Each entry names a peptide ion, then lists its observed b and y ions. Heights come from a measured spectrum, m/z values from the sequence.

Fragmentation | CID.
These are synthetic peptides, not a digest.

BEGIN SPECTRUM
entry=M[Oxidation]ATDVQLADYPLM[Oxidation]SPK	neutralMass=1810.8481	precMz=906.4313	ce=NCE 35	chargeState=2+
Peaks
320.1275/2% <b3>
331.1976/9% <y3>
435.1544/9% <b4>
478.2330/5% <y4>
519.2523/1% <y9 2+>
534.2228/18% <b5>
591.3171/3% <y5>
639.8235/1% <y11 2+>
662.2814/16% <b6>
688.3698/95% <y6>
689.3578/37% <y12 2+>
775.3655/41% <b7>
797.3951/6% <y14 2+>
846.4026/27% <b8>
851.4332/56% <y7>
961.4295/24% <b9>
966.4601/65% <y8>
1037.4972/100% <y9>
1124.4928/41% <b10>
1150.5813/55% <y10>
1221.5457/1% <b11>
1278.6399/57% <y11>
1334.6296/2% <b12>
1377.7083/9% <y12>
1481.6650/8% <b13>
1492.7352/8% <y13>
1568.6971/4% <b14>
1593.7828/3% <y14>
1664.8199/1% <y15>
1665.7499/1% <b15>
END SPECTRUM

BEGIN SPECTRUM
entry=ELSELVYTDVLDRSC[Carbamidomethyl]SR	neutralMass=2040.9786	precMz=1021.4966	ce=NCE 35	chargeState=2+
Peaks
330.1660/8% <b3>
422.1816/4% <y3>
459.2086/7% <b4>
496.7507/59% <y8 2+>
509.2137/40% <y4>
554.2642/25% <y9 2+>
572.2926/9% <b5>
604.7880/2% <y10 2+>
665.3148/100% <y5>
671.3610/13% <b6>
686.3197/12% <y11 2+>
735.8539/5% <y12 2+>
767.3934/1% <b13 2+>
780.3417/1% <y6>
792.3959/45% <y13 2+>
810.9094/1% <b14 2+>
834.4244/9% <b7>
856.9172/8% <y14 2+>
890.9247/5% <b15 2+>
893.4258/5% <y7>
900.4332/16% <y15 2+>
934.4407/2% <b16 2+>
935.4720/2% <b8>
956.9753/71% <y16 2+>
992.4942/85% <y8>
1050.4990/10% <b9>
1107.5211/2% <y9>
1149.5674/12% <b10>
1208.5688/5% <y10>
1262.6515/4% <b11>
1371.6321/6% <y11>
1377.6783/8% <b12>
1533.7795/8% <b13>
1620.8115/4% <b14>
1712.8273/1% <y14>
1780.8422/1% <b15>
1867.8743/5% <b16>
END SPECTRUM

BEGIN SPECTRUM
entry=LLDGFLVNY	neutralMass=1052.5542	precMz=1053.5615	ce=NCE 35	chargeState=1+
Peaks
296.1241/1% <y2>
342.2024/4% <b3>
395.1925/4% <y3>
399.2238/2% <b4>
508.2766/8% <y4>
546.2922/31% <b5>
655.3450/9% <y5>
659.3763/31% <b6>
712.3665/15% <y6>
758.4447/100% <b7>
827.3934/50% <y7>
872.4876/42% <b8>
940.4775/8% <y8>
END SPECTRUM

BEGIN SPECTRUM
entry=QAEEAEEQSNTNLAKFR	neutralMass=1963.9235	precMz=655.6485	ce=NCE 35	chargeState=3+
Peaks
200.1030/3% <b2>
261.1634/1% <y4 2+>
317.7054/1% <y5 2+>
322.1874/8% <y2>
329.1456/2% <b3>
374.7269/2% <y6 2+>
425.2507/5% <y7 2+>
450.2823/5% <y3>
458.1881/1% <b4>
482.2722/7% <y8 2+>
521.3195/8% <y4>
525.7881/21% <y9 2+>
529.2253/1% <b5>
589.8174/28% <y10 2+>
634.4035/8% <y5>
654.3387/1% <y11 2+>
658.2679/1% <b6>
718.8600/52% <y12 2+>
748.4464/4% <y6>
754.3786/100% <y13 2+>
787.3104/1% <b7>
818.8999/40% <y14 2+>
822.3790/1% <b15 2+>
849.4941/3% <y7>
883.4212/100% <y15 2+>
895.9132/1% <b16 2+>
915.3690/1% <b8>
918.9398/6% <y16 2+>
963.5370/2% <y8>
1002.4011/1% <b9>
1050.5691/2% <y9>
1116.4440/1% <b10>
1178.6277/1% <y10>
1331.5345/1% <b12>
END SPECTRUM

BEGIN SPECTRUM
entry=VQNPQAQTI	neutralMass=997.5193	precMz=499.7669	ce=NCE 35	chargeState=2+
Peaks
228.1343/28% <b2>
233.1496/39% <y2>
342.1772/77% <b3>
361.2082/50% <y3>
432.2453/44% <y4>
439.2299/5% <b4>
560.3038/2% <y5>
567.2885/62% <b5>
638.3256/71% <b6>
657.3566/100% <y6>
766.3842/52% <b7>
771.3995/4% <y7>
867.4319/21% <b8>
END SPECTRUM

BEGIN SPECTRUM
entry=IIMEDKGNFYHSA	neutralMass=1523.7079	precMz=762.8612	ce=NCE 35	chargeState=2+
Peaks
227.1754/6% <b2>
314.1459/11% <y3>
358.2159/4% <b3>
365.6938/1% <b6 2+>
369.6639/3% <y6 2+>
394.2046/1% <b7 2+>
398.1747/5% <y7 2+>
451.2260/3% <b8 2+>
462.2221/3% <y8 2+>
477.2092/6% <y4>
487.2585/8% <b4>
584.2569/7% <y10 2+>
602.2854/13% <b5>
606.2919/7% <b10 2+>
624.2776/12% <y5>
649.7772/100% <y11 2+>
674.8214/58% <b11 2+>
706.3192/29% <y12 2+>
718.3373/89% <b12 2+>
730.3804/24% <b6>
738.3206/7% <y6>
787.4019/5% <b7>
795.3420/26% <y7>
901.4448/8% <b8>
923.4370/19% <y8>
1038.4640/22% <y9>
1048.5132/13% <b9>
1167.5065/15% <y10>
1211.5765/31% <b10>
1298.5470/24% <y11>
1348.6354/1% <b11>
1411.6311/1% <y12>
END SPECTRUM

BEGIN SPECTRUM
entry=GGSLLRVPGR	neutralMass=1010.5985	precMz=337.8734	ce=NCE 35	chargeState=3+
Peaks
115.0502/4% <b2>
165.1002/15% <y3 2+>
175.1190/4% <y1>
202.0822/2% <b3>
214.6344/1% <y4 2+>
232.1404/3% <y2>
292.6794/17% <b6 2+>
292.6850/17% <y5 2+>
315.1663/3% <b4>
329.1932/67% <y3>
342.2136/7% <b7 2+>
349.2270/100% <y6 2+>
390.7400/1% <b8 2+>
405.7690/26% <y7 2+>
419.2507/1% <b9 2+>
428.2504/5% <b5>
428.2616/5% <y4>
449.2851/29% <y8 2+>
477.7958/1% <y9 2+>
584.3515/2% <b6>
584.3627/2% <y5>
683.4199/1% <b7>
END SPECTRUM

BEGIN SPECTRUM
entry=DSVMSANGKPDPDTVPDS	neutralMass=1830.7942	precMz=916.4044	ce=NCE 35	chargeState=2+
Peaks
302.1347/1% <b3>
318.1296/18% <y3>
417.1980/3% <y4>
433.1751/1% <b4>
494.2318/1% <b10 2+>
518.2457/1% <y5>
520.2072/1% <b5>
551.7453/1% <b11 2+>
591.2443/2% <b6>
600.2717/1% <b12 2+>
621.2858/1% <y12 2+>
633.2726/1% <y6>
657.7852/1% <b13 2+>
700.3204/4% <y14 2+>
705.2872/3% <b7>
708.3090/1% <b14 2+>
730.3254/3% <y7>
757.8432/5% <b15 2+>
762.3087/1% <b8>
765.8407/4% <y15 2+>
806.3696/1% <b16 2+>
815.3749/1% <y16 2+>
845.3523/2% <y8>
858.8909/2% <y17 2+>
863.8831/10% <b17 2+>
890.4036/11% <b9>
942.4051/14% <y9>
987.4564/1% <b10>
1070.5000/1% <y10>
1102.4834/3% <b11>
1127.5215/5% <y11>
1199.5361/1% <b12>
1241.5645/5% <y12>
1312.6016/2% <y13>
1314.5631/2% <b13>
1399.6335/3% <y14>
1415.6107/7% <b14>
1514.6792/100% <b15>
1611.7319/1% <b16>
END SPECTRUM

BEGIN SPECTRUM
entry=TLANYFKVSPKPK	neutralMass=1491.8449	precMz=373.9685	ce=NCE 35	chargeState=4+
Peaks
147.1128/1% <y1>
157.1093/1% <y4 3+>
186.1200/1% <y5 3+>
215.1390/8% <b2>
219.1428/1% <y6 3+>
235.1603/1% <y4 2+>
244.1656/1% <y2>
278.6763/1% <y5 2+>
286.1761/1% <b3>
310.8639/1% <y8 3+>
328.2105/1% <y6 2+>
365.2183/1% <y9 3+>
392.2580/1% <y7 2+>
400.2191/1% <b4>
403.2326/1% <y10 3+>
417.2362/1% <b11 3+>
426.9117/100% <y11 3+>
464.6064/15% <y12 3+>
465.7922/2% <y8 2+>
469.2607/1% <b8 2+>
469.3133/1% <y4>
512.7767/1% <b9 2+>
547.3239/5% <y9 2+>
556.3453/1% <y5>
561.3031/1% <b10 2+>
563.2824/1% <b5>
604.3453/3% <y10 2+>
625.3506/1% <b11 2+>
639.8639/1% <y11 2+>
655.4138/1% <y6>
710.3508/1% <b6>
783.5087/1% <y7>
1024.5463/1% <b9>
END SPECTRUM

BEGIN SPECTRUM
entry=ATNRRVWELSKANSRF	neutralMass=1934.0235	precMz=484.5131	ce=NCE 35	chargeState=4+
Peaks
166.0863/2% <y1>
173.0921/1% <b2>
200.4506/1% <b5 3+>
205.1133/1% <y3 2+>
222.1217/1% <b4 2+>
241.4697/1% <y6 3+>
262.1348/1% <y4 2+>
270.4803/1% <y7 3+>
287.1350/1% <b3>
295.4998/1% <b7 3+>
297.6534/2% <y5 2+>
300.1722/2% <b5 2+>
308.1750/1% <y8 3+>
322.1874/1% <y2>
338.5140/3% <b8 3+>
349.7065/1% <b6 2+>
351.1892/1% <y9 3+>
361.7008/3% <y6 2+>
376.2087/2% <b9 3+>
405.2169/2% <y7 2+>
405.2194/2% <b10 3+>
409.2194/9% <y3>
413.2156/1% <y10 3+>
442.7461/3% <b7 2+>
443.2361/24% <b4>
446.2385/2% <y11 3+>
447.9177/100% <b11 3+>
461.7589/5% <y8 2+>
471.5967/11% <b12 3+>
498.2722/3% <y12 3+>
507.2674/14% <b8 2+>
509.6111/2% <b13 3+>
523.2623/20% <y4>
526.2802/4% <y9 2+>
538.6218/1% <b14 3+>
550.3058/3% <y13 3+>
563.8094/9% <b9 2+>
588.3202/1% <y14 3+>
590.6555/6% <b15 3+>
594.2994/24% <y5>
599.3372/10% <b5>
607.3254/32% <b10 2+>
619.3198/5% <y10 2+>
622.0027/1% <y15 3+>
668.8541/1% <y11 2+>
671.3729/33% <b11 2+>
698.4056/2% <b6>
706.8915/2% <b12 2+>
722.3944/2% <y6>
807.4290/1% <b14 2+>
809.4265/1% <y7>
884.4849/1% <b7>
885.4796/1% <b15 2+>
922.5105/1% <y8>
932.5004/1% <y15 2+>
1013.5275/1% <b8>
1051.5531/1% <y9>
END SPECTRUM

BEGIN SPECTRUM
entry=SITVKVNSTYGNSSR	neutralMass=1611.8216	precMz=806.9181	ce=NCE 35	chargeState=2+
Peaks
262.1510/1% <y2>
302.1711/7% <b3>
349.1830/2% <y3>
401.2395/5% <b4>
415.2425/1% <b8 2+>
436.1989/1% <y8 2+>
463.2259/3% <y4>
465.7664/1% <b9 2+>
493.2203/1% <y9 2+>
520.2474/13% <y5>
529.3344/3% <b5>
547.2980/1% <b10 2+>
575.8088/1% <b11 2+>
606.8020/29% <y11 2+>
628.4028/26% <b6>
656.3362/19% <y12 2+>
676.3463/1% <b13 2+>
683.3107/15% <y6>
706.8600/37% <y13 2+>
742.4457/13% <b7>
763.4021/3% <y14 2+>
784.3584/21% <y7>
829.4778/2% <b8>
871.3904/27% <y8>
930.5255/2% <b9>
985.4333/95% <y9>
1084.5018/100% <y10>
1093.5887/3% <b10>
1150.6102/1% <b11>
1212.5967/37% <y11>
1264.6532/2% <b12>
1311.6652/5% <y12>
1351.6852/1% <b13>
1412.7129/4% <y13>
1438.7173/1% <b14>
1525.7969/1% <y14>
END SPECTRUM

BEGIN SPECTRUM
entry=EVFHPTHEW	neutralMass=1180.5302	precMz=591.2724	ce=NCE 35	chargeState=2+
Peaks
205.0972/14% <y1>
229.1183/7% <b2>
257.1264/4% <b4 2+>
334.1397/5% <y2>
335.1532/1% <y5 2+>
356.1767/1% <b6 2+>
376.1867/2% <b3>
403.6826/12% <y6 2+>
424.7061/7% <b7 2+>
471.1987/14% <y3>
477.2169/36% <y7 2+>
489.2274/75% <b8 2+>
513.2456/35% <b4>
526.7510/10% <y8 2+>
572.2463/8% <y4>
610.2984/1% <b5>
669.2991/100% <y5>
711.3461/4% <b6>
806.3580/17% <y6>
848.4050/24% <b7>
953.4265/14% <y7>
977.4476/18% <b8>
1052.4949/1% <y8>
END SPECTRUM

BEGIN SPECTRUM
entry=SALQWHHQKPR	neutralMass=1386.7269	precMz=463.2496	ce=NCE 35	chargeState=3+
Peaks
159.0764/6% <b2>
175.1190/1% <y1>
200.6370/1% <y3 2+>
264.6663/1% <y4 2+>
272.1605/6% <b3>
272.1717/6% <y2>
333.1957/6% <y5 2+>
362.1823/1% <b6 2+>
400.2191/4% <b4>
400.2667/4% <y3>
401.7252/12% <y6 2+>
430.7117/1% <b7 2+>
494.7410/40% <b8 2+>
494.7648/40% <y7 2+>
528.3253/3% <y4>
558.7885/36% <b9 2+>
558.7941/36% <y8 2+>
586.2984/1% <b5>
607.3149/2% <b10 2+>
615.3362/100% <y9 2+>
650.8547/5% <y10 2+>
665.3842/4% <y5>
723.3573/2% <b6>
802.4431/1% <y6>
860.4162/1% <b7>
988.4748/1% <b8>
988.5224/1% <y7>
1116.5697/1% <b9>
1116.5809/1% <y8>
END SPECTRUM

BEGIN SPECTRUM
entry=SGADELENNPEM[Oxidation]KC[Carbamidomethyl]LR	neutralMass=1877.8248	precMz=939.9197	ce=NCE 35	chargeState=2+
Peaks
288.2030/4% <y2>
331.1248/6% <b4>
448.2337/37% <y3>
460.1674/8% <b5>
532.2548/1% <y8 2+>
573.2515/11% <b6>
576.3286/27% <y4>
589.2762/7% <y9 2+>
653.7975/14% <y10 2+>
702.2941/20% <b7>
710.3396/25% <y11 2+>
716.3065/1% <b13 2+>
723.3640/27% <y5>
774.8609/100% <y12 2+>
796.3218/2% <b14 2+>
816.3370/12% <b8>
832.3743/23% <y13 2+>
852.4066/8% <y6>
852.8638/8% <b15 2+>
867.8929/13% <y14 2+>
896.4036/21% <y15 2+>
949.4594/70% <y7>
1027.4327/1% <b10>
1063.5023/45% <y8>
1156.4753/10% <b11>
1177.5453/70% <y9>
1303.5107/5% <b12>
1306.5879/44% <y10>
1419.6719/11% <y11>
1431.6056/6% <b13>
1548.7145/1% <y12>
1591.6364/2% <b14>
1663.7415/1% <y13>
1704.7203/10% <b15>
END SPECTRUM